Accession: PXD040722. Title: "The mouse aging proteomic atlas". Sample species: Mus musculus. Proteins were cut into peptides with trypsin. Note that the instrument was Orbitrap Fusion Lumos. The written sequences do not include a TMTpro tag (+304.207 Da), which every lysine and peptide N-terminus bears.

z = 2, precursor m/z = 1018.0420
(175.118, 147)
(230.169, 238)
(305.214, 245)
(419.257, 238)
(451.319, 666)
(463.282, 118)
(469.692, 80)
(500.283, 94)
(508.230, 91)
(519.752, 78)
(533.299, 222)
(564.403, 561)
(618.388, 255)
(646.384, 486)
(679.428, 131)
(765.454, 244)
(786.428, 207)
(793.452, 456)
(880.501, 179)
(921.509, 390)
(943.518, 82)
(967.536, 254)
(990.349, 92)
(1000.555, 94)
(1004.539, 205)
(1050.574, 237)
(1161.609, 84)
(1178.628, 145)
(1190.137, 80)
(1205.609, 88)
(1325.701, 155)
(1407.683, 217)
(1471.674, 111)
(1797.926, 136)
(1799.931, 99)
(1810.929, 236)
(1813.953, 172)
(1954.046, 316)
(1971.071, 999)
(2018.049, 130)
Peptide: NNLFQM(+15.99)SNSDIK
Assignment confidence: firm
Competing matches: none found
Modified residues: oxidation on M6 | Chemical formula: C75[13C]14H145N19[15N]4O28S | Intensity explained: 60% | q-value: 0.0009 | Protein's organism: Mus musculus | Order not fixed by the main ion series: N8-S9
Ion assignments: y1 451.319, y2 564.403, y3 679.428, y5 880.501, y6 967.536, b1 419.257, b2 533.299, b3 646.384, b4 793.452, b5 921.509, b10 1471.674, y7-CH4SO 1050.574, y8-CH4SO 1178.628, y9-CH4SO 1325.701, b6-CH4SO 1004.539, b10-CH4SO 1407.683, a3 618.388, a4 765.454, intact tag 305.214